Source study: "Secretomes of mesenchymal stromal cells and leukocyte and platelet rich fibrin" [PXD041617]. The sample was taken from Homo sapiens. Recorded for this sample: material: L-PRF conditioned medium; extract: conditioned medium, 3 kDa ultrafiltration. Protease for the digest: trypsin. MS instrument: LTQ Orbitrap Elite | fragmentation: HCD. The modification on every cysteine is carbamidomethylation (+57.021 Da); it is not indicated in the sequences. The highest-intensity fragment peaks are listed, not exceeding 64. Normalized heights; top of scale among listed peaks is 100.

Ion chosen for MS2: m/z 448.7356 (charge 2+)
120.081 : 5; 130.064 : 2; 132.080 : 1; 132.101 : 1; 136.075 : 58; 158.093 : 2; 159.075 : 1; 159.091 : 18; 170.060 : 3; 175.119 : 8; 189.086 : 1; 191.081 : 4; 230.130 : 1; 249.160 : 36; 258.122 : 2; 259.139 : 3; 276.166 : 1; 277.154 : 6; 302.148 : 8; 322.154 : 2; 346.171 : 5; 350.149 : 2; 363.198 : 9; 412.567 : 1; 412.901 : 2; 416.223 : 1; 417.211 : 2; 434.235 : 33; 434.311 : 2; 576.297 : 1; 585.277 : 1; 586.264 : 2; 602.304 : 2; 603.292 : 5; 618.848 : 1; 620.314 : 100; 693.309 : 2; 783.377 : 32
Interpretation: IYWASTR
Reliability: 99%
Not ruled out: none close
Modifications: none
Matched intensity: 92%
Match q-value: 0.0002
Protein match: Immunoglobulin kappa variable 4-1 (IGKV4-1, P06312)
Specificity: one end was not made by the enzyme
Annotation: 136.075 = imm(Y), 158.093 = y1-NH3, 159.075 = int. AS, 159.091 = imm(W), 175.119 = y1, 189.086 = int. ST, 230.130 = int. WA-CO, 249.160 = a2, 258.122 = int. WA, 276.166 = y2, 277.154 = b2, 302.148 = y5-NH3++, 322.154 = int. YW-CO, 346.171 = y3-NH3, 350.149 = int. YW, 363.198 = y3, 416.223 = y4-H2O, 417.211 = y4-NH3, 434.235 = y4, 602.304 = y5-H2O, 603.292 = b5-H2O, 620.314 = y5, 783.377 = y6